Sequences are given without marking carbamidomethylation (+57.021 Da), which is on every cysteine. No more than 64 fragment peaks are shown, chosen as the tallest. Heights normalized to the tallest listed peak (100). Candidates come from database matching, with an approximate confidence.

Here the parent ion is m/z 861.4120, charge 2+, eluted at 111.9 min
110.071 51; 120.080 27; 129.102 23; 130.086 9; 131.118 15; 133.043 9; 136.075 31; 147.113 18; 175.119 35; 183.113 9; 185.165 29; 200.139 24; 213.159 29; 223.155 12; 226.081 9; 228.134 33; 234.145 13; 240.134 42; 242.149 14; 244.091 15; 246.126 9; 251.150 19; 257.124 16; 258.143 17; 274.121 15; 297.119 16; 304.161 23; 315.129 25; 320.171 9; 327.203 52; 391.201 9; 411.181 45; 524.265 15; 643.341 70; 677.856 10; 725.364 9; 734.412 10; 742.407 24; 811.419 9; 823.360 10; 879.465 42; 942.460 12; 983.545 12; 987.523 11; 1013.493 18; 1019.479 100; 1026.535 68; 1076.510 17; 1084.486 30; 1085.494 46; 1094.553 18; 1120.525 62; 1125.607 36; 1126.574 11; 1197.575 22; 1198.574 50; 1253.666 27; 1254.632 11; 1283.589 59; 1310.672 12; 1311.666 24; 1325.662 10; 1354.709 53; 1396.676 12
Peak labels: y1 = 175.12, y9 = 1085.49, y10 = 1198.57, y11 = 1311.67, b2 = 274.12, b3 = 411.18, b4 = 524.27, a2 = 246.13, H immonium = 110.07, F immonium = 120.08, C(cam) immonium = 133.04
Candidates:
#1 LCHLLGMN(deam)VMEFTR | 45%
Neutral mass: 1720.809 Da

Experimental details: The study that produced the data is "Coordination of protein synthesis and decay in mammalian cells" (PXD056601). Sample origin: Mus musculus. The protease here was trypsin. Note that the data were acquired on Orbitrap Exploris 480 with HCD fragmentation.